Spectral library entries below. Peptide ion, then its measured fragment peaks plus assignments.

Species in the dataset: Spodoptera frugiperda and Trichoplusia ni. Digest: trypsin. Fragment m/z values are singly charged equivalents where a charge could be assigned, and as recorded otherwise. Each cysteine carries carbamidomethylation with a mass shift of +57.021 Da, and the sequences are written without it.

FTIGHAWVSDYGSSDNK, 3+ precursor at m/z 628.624
BEGIN PEAKS
120.081 : 32% <immonium F>
129.102 : 10% <y1-H2O>
130.065 : 3%
136.076 : 31% <immonium Y>
147.113 : 8% <y1>
159.092 : 8% <immonium W>
173.091 : 2%
175.071 : 12%
175.119 : 5%
176.107 : 13%
185.056 : 4%
187.111 : 2%
187.145 : 3%
200.104 : 2%
203.066 : 15%
216.097 : 4%
221.093 : 2%
221.129 : 17% <a2>
226.119 : 3%
231.116 : 3% <b2-H2O>
234.145 : 2%
244.131 : 3% <y2-NH3>
249.123 : 8% <b2>
251.102 : 3%
261.157 : 16% <y2>
266.124 : 3% <internal GHA>
288.204 : 2%
291.166 : 19%
313.115 : 21%
331.124 : 19%
376.182 : 2% <y3>
379.209 : 4% <internal IGHA>
402.164 : 11%
438.236 : 33%
463.214 : 7% <y4>
510.284 : 3%
550.250 : 11% <y5>
551.322 : 13%
565.284 : 4%
607.270 : 50% <y6>
610.366 : 3%
620.322 : 4%
664.353 : 3%
698.393 : 21%
762.423 : 4%
770.329 : 23% <y7>
771.345 : 10%
785.412 : 12% <a7>
799.432 : 9%
813.411 : 16% <b7>
838.447 : 10%
856.458 : 100%
885.359 : 4% <y8>
909.484 : 11%
912.472 : 3% <b8>
920.502 : 4%
927.493 : 85%
972.398 : 31% <y9>
1037.542 : 26%
1055.559 : 8%
1071.458 : 5% <y10>
1114.531 : 11% <b10>
1257.553 : 4% <y11>
1329.593 : 3%
END PEAKS
Confidence: 99%

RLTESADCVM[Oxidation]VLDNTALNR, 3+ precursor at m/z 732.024
BEGIN PEAKS
133.044 : 5% <immonium C(cam)>
133.905 : 4%
134.639 : 4%
136.076 : 10%
147.112 : 6%
175.119 : 12% <y1>
178.234 : 18%
217.082 : 7% <internal ES>
271.275 : 6%
389.338 : 5%
421.706 : 8%
471.238 : 11%
473.285 : 10% <y4>
500.273 : 6%
571.360 : 6%
590.764 : 7%
658.351 : 10% <b6>
688.375 : 43% <y6>
711.035 : 9%
773.383 : 60% <b7>
786.372 : 12% <y7-NH3>
803.404 : 100% <y7>
842.405 : 41%
899.460 : 12% <y8-NH3>
916.484 : 94% <y8>
933.418 : 41% <b8>
934.409 : 29%
1004.495 : 24%
1015.550 : 51% <y9>
1032.477 : 22% <b9>
1034.471 : 9%
1085.574 : 8%
1098.591 : 8% <y10-CH4SO>
1163.567 : 8%
1179.515 : 22% <b10>
1279.587 : 7%
END PEAKS
Confidence: 99%